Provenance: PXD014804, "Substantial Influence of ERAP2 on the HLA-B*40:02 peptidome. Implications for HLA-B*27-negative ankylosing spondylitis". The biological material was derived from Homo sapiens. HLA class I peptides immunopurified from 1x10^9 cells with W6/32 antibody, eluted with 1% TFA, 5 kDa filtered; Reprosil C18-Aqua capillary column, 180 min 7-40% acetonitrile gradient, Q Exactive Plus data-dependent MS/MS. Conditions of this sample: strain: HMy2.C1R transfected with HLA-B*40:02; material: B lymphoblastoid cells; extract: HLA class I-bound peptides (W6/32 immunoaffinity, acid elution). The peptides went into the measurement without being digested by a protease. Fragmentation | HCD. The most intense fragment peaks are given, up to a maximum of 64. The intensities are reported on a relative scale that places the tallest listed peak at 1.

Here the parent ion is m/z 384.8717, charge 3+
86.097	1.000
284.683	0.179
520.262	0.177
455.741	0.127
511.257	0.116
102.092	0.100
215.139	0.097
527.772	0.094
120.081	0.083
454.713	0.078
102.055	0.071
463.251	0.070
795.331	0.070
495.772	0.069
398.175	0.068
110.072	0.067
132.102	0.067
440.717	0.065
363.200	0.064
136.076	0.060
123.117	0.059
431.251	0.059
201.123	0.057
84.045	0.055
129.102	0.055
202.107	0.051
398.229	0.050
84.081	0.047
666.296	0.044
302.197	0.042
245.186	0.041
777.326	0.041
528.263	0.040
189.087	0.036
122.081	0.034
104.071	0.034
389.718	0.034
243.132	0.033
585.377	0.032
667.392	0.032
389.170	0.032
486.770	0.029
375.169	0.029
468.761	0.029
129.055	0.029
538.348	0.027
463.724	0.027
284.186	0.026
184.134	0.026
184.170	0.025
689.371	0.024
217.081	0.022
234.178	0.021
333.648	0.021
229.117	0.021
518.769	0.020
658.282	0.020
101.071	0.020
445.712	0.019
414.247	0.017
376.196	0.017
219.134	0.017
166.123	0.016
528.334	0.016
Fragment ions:
132.102	y1
245.186	y2
538.348	y4
667.392	y5
398.229	y6^2
455.741	y7^2
520.262	y8^2
243.132	b2
454.713	b7^2
511.257	b8^2
389.718	y6-NH3^2
445.712	b7-H2O^2
215.139	a2
84.045	imm. E-H2O
86.097	imm. L/I
101.071	imm. Q
102.055	imm. E
110.072	imm. H
Putative IDs:
1) LEDQERHLL: 0.99
Modifications: none
Precursor mass error: -0.2 ppm
Matched intensity: 51%
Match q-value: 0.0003
Source protein: Splicing factor 3B subunit 1 (SF3B1, O75533)
Observed mass: 1151.593 Da
Residues the ladder does not order: R6-H7